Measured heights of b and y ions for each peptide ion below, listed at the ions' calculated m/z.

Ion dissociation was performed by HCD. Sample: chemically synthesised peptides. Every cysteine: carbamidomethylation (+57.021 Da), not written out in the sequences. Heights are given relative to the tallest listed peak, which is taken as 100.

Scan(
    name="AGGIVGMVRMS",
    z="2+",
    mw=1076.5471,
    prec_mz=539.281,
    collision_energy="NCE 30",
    m_z=np.array([106.050, 129.066, 186.087, 237.090, 299.171, 312.154, 390.199, 393.191, 398.240, 421.239, 446.741, 455.261, 492.260, 586.302, 623.300, 680.322, 685.370, 779.390, 841.471, 892.474, 949.496, 1006.517]),
    height=np.array([1, 3, 13, 1, 34, 1, 3, 6, 7, 1, 1, 1, 10, 1, 11, 100, 1, 86, 2, 2, 2, 2]),
    label=["y1", "b2", "b3", "y2", "b4", "y5²⁺", "y7²⁺", "y3", "b5", "b9²⁺", "y8²⁺", "b6", "y4", "b7", "y5", "y6", "b8", "y7", "b9", "y8", "y9", "y10"]
)

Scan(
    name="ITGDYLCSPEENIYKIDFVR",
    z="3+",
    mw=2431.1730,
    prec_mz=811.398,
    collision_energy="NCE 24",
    m_z=np.array([175.119, 215.139, 387.187, 421.256, 470.766, 536.283, 550.251, 584.330, 648.851, 649.367, 663.335, 761.899, 777.462, 805.415, 823.365, 885.430, 940.525, 941.972, 1023.504, 1053.609, 1081.017, 1109.528, 1160.052, 1522.790]),
    height=np.array([5, 35, 16, 7, 2, 4, 24, 3, 2, 9, 13, 39, 4, 74, 4, 100, 7, 54, 24, 2, 9, 67, 21, 4]),
    label=["y1", "b2", "b4", "y3", "y7²⁺", "y4", "b5", "y9²⁺", "y10²⁺", "y5", "b6", "y12²⁺", "y6", "y13²⁺", "b7", "y14²⁺", "y7", "y15²⁺", "y16²⁺", "y8", "y17²⁺", "y18²⁺", "y19²⁺", "y12"]
)

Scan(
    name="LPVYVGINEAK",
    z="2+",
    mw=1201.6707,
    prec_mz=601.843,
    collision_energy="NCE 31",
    m_z=np.array([147.113, 211.144, 218.150, 310.213, 461.235, 473.276, 545.301, 629.366, 631.341, 730.409, 893.473, 992.541, 1089.594]),
    height=np.array([26, 56, 14, 22, 12, 11, 100, 5, 55, 54, 93, 39, 11]),
    label=["y1", "b2", "y2", "b3", "y4", "b4", "y10²⁺", "b6", "y6", "y7", "y8", "y9", "y10"]
)

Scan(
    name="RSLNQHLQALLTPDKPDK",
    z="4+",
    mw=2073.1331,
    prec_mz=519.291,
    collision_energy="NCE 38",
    m_z=np.array([147.113, 262.140, 326.514, 350.187, 350.193, 357.224, 359.193, 368.696, 400.711, 409.231, 425.238, 471.267, 487.287, 489.267, 524.786, 581.328, 599.326, 602.314, 637.870, 699.367, 736.385, 800.415, 849.469, 913.499]),
    height=np.array([10, 3, 1, 11, 11, 1, 29, 20, 1, 4, 19, 4, 13, 71, 100, 20, 12, 7, 2, 26, 7, 5, 4, 1]),
    label=["y1", "y2", "b8³⁺", "y6²⁺", "b9³⁺", "b3", "y3", "b6²⁺", "y7²⁺", "y11³⁺", "b7²⁺", "b4", "y4", "b8²⁺", "b9²⁺", "b10²⁺", "b5", "y5", "b11²⁺", "y6", "b6", "y7", "b7", "y8"]
)

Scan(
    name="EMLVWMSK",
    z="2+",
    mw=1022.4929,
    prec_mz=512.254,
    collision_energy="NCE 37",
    m_z=np.array([147.113, 234.145, 261.090, 365.185, 374.174, 551.265, 650.333, 763.417]),
    height=np.array([24, 100, 25, 69, 4, 84, 38, 28]),
    label=["y1", "y2", "b2", "y3", "b3", "y4", "y5", "y6"]
)

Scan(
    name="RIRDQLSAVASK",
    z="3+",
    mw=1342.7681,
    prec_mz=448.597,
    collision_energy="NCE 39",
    m_z=np.array([147.113, 213.650, 234.145, 270.192, 271.164, 305.182, 335.193, 391.735, 404.250, 435.251, 470.770, 475.287, 520.304, 541.320, 555.823, 562.320, 599.339, 782.463, 869.495, 940.532, 1039.601]),
    height=np.array([31, 3, 25, 2, 29, 10, 9, 6, 1, 52, 100, 2, 55, 12, 17, 3, 2, 1, 3, 11, 2]),
    label=["y1", "b3²⁺", "y2", "b2", "b4²⁺", "y3", "b5²⁺", "b6²⁺", "y4", "b7²⁺", "b8²⁺", "y5", "b9²⁺", "b4", "b10²⁺", "y6", "b11²⁺", "b6", "b7", "b8", "b9"]
)

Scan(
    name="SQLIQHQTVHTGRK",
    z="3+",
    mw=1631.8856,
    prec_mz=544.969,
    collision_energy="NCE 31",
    m_z=np.array([147.113, 216.098, 299.675, 329.182, 360.235, 442.266, 461.283, 463.762, 468.749, 532.291, 586.812, 596.321, 598.342, 637.336, 652.863, 697.410, 707.383, 709.405, 798.458, 835.442, 926.517, 936.490, 1035.558, 1063.576, 1191.634]),
    height=np.array([2, 78, 9, 30, 3, 4, 11, 4, 3, 37, 1, 29, 23, 2, 62, 6, 2, 100, 10, 2, 10, 2, 2, 6, 2]),
    label=["y1", "b2", "y5²⁺", "b3", "y3", "b4", "y4", "y8²⁺", "b8²⁺", "y9²⁺", "b10²⁺", "y10²⁺", "y5", "b11²⁺", "y11²⁺", "y6", "b6", "y12²⁺", "y7", "b7", "y8", "b8", "b9", "y9", "y10"]
)

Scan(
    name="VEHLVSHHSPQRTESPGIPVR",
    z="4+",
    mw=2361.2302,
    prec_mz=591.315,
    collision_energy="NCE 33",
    m_z=np.array([175.119, 186.124, 229.118, 274.187, 319.703, 366.177, 371.240, 401.714, 469.913, 470.243, 479.261, 484.324, 513.759, 520.946, 541.346, 546.610, 562.286, 566.633, 575.620, 578.330, 595.643, 620.344, 626.978, 628.666, 638.398, 665.362, 666.361, 668.870, 704.366, 712.047, 712.386, 755.061, 780.916, 802.421, 849.445, 892.961, 939.964, 942.495, 996.506, 999.037]),
    height=np.array([12, 5, 11, 1, 5, 23, 18, 2, 2, 7, 8, 1, 9, 31, 4, 1, 14, 5, 2, 6, 11, 2, 2, 20, 7, 48, 35, 69, 3, 38, 100, 10, 18, 5, 3, 7, 5, 8, 1, 2]),
    label=["y1", "y3²⁺", "b2", "y2", "y6²⁺", "b3", "y3", "b7²⁺", "b12³⁺", "b8²⁺", "b4", "y4", "b9²⁺", "y14³⁺", "y5", "b14³⁺", "b10²⁺", "y15³⁺", "b15³⁺", "b5", "y16³⁺", "y11²⁺", "b17³⁺", "y17³⁺", "y6", "b6", "y18³⁺", "y12²⁺", "b12²⁺", "y19³⁺", "y13²⁺", "y20³⁺", "y14²⁺", "b7", "y15²⁺", "y16²⁺", "b17²⁺", "y17²⁺", "b18²⁺", "y18²⁺"]
)

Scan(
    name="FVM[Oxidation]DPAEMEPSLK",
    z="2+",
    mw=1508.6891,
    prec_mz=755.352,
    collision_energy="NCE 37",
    m_z=np.array([147.113, 247.144, 260.197, 347.229, 394.180, 444.282, 501.252, 509.206, 573.324, 704.365, 833.407, 904.444, 1001.497, 1116.524]),
    height=np.array([12, 25, 12, 12, 7, 100, 4, 2, 9, 13, 12, 11, 44, 9]),
    label=["y1", "b2", "y2", "y3", "b3", "y4", "y9²⁺", "b4", "y5", "y6", "y7", "y8", "y9", "y10"]
)

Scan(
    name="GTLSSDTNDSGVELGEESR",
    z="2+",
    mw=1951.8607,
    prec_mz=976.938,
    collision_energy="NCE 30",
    m_z=np.array([159.076, 175.119, 262.151, 359.193, 391.194, 577.258, 690.342, 819.384, 918.453, 975.474, 1062.506, 1177.533, 1291.576, 1392.624, 1507.651, 1594.683, 1681.715]),
    height=np.array([9, 14, 26, 12, 16, 78, 53, 100, 20, 58, 71, 44, 49, 43, 25, 35, 22]),
    label=["b2", "y1", "y2", "b4", "y3", "y5", "y6", "y7", "y8", "y9", "y10", "y11", "y12", "y13", "y14", "y15", "y16"]
)

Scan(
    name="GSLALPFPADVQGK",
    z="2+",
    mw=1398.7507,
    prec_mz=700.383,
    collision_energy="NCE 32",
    m_z=np.array([145.061, 147.113, 204.134, 258.145, 329.182, 332.193, 357.693, 431.261, 442.266, 479.753, 536.295, 539.319, 546.288, 617.325, 714.378, 861.446, 958.499, 1071.583, 1142.620]),
    height=np.array([1, 1, 2, 23, 38, 5, 3, 6, 6, 5, 3, 1, 4, 1, 47, 7, 100, 8, 2]),
    label=["b2", "y1", "y2", "b3", "b4", "y3", "y7²⁺", "y4", "b5", "y9²⁺", "y10²⁺", "b6", "y5", "y6", "y7", "y8", "y9", "y10", "y11"]
)

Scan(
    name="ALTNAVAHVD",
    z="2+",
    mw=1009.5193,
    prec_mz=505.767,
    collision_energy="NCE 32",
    m_z=np.array([134.045, 185.128, 233.113, 286.176, 370.172, 441.209, 540.278, 611.315, 725.358, 826.405]),
    height=np.array([42, 100, 17, 19, 76, 75, 64, 72, 60, 96]),
    label=["y1", "b2", "y2", "b3", "y3", "y4", "y5", "y6", "y7", "y8"]
)